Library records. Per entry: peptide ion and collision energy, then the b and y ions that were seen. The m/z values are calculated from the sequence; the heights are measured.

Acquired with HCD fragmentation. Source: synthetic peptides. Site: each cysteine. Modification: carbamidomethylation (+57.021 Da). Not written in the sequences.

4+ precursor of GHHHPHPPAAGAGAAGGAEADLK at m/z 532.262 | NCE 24
147.113 49 y1
260.197 31 y2
323.674 29 y6++
352.185 27 y7++
380.695 123 y8++
389.857 26 b12+++
408.864 128 b13+++
416.214 107 y9++
432.543 63 b14+++
446.261 61 y4
456.222 63 b15+++
469.205 21 b4
475.229 53 b16+++
494.236 22 b17+++
517.915 19 b18+++
548.763 91 b11++
575.304 126 y5
584.281 24 b12++
612.792 597 b13++
646.341 70 y6
648.311 999 b14++
683.829 193 b15++
703.362 195 y7
712.340 22 b16++
740.851 89 b17++
760.384 362 y8
831.421 113 y9

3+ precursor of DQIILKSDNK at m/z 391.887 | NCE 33
147.113 821 y1
232.111 27 y4++
244.093 607 b2
261.156 999 y2
296.158 202 y5++
352.701 542 y6++
357.177 129 b3
376.183 126 y3
409.243 447 y7++
463.215 797 y4
465.785 129 y8++
591.310 614 y5
704.394 591 y6
817.478 104 y7

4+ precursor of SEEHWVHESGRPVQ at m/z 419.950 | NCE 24
147.076 532 y1
217.082 166 b2
343.198 33 y3
374.493 33 b9+++
444.558 50 y11+++
445.534 63 b11+++
453.199 122 b7++
477.885 90 b12+++
487.573 160 y12+++
510.908 999 b13+++
517.720 45 b8++
530.587 166 y13+++
597.804 73 y10++
643.352 80 y6
768.331 59 b6
772.395 60 y7

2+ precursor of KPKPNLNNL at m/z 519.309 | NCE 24
132.102 71 y1
226.155 464 b2
246.145 416 y2
354.250 233 b3
360.188 128 y3
396.740 97 b7++
451.303 10 b4
453.761 999 b8++
455.261 122 y8++
473.272 25 y4
565.346 66 b5
678.430 246 b6
684.367 266 y6
792.473 481 b7
812.462 282 y7
906.516 92 b8
909.515 394 y8

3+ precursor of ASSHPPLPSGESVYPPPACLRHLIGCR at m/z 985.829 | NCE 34
175.119 652 y1
383.167 503 b4
577.273 113 b6
725.382 137 y12++
755.398 164 y6
773.908 728 y13++
855.440 287 y14++
948.490 345 y16++
1013.011 178 y17++
1133.565 999 y20++
1147.538 130 b12
1238.633 653 y22++
1287.159 780 y23++
1355.689 123 y24++
1449.757 173 y12
1546.809 132 y13

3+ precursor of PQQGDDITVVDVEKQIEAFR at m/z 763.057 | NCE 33
175.119 196 y1
226.119 537 b2
354.177 152 b3
393.224 84 y3
446.256 89 y7++
522.267 116 y4
526.226 30 b5
560.311 54 y9++
617.825 44 y10++
635.351 155 y5
641.253 70 b6
667.359 70 y11++
716.893 37 y12++
763.410 999 y6
767.417 81 y13++
855.384 54 b8
891.505 142 y7
967.497 142 y17++
1020.547 165 y8
1031.526 99 y18++
1119.616 77 y9
1234.643 159 y10
1333.711 116 y11